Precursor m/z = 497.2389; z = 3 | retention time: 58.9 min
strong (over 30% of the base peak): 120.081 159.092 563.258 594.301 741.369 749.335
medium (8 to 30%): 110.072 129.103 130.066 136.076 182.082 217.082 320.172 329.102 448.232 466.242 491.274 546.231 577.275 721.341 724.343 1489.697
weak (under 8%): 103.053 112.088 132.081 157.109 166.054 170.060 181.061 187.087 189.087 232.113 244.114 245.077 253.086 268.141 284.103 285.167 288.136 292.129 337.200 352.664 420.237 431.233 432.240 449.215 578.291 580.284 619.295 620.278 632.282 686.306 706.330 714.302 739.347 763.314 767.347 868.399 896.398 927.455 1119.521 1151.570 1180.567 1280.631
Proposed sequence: RYQDWFQRQY (secure)
PTMs: none
Molecular formula: C69H92N20O18
Calculated mass: 1488.6898 Da
Precursor mass error: +3.4 ppm
Explained intensity: 73%
Bond coverage: 8 of 9
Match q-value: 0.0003
Protein: Integrator complex subunit 3 (INTS3, Q68E01)
Taxon: Homo sapiens
Measured neutral mass: 1488.695 Da
Residues the ladder does not order: R1-Y2
Peak annotations:
182.08 → y1
466.24 → y3
594.30 → y4
741.37 → y5
927.46 → y6
320.17 → b2
448.23 → b3
563.26 → b4
749.34 → b5
896.40 → b6
1180.57 → b8
292.13 → y2-H2O
449.22 → y3-NH3
577.28 → y4-NH3
724.34 → y5-NH3
546.23 → b4-NH3
420.24 → a3
721.34 → a5
1489.70 → precursor
285.17 → int. QR
432.24 → int. FQR
112.09 → imm R-NH3
120.08 → imm F
136.08 → imm Y
159.09 → imm W

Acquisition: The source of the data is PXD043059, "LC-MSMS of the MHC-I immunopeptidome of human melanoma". Derived from Homo sapiens. Conditions of this sample: extract: MHC class I immunoprecipitated peptides. Data were acquired on peptides that had not been treated with a protease. Instrument = orbitrap.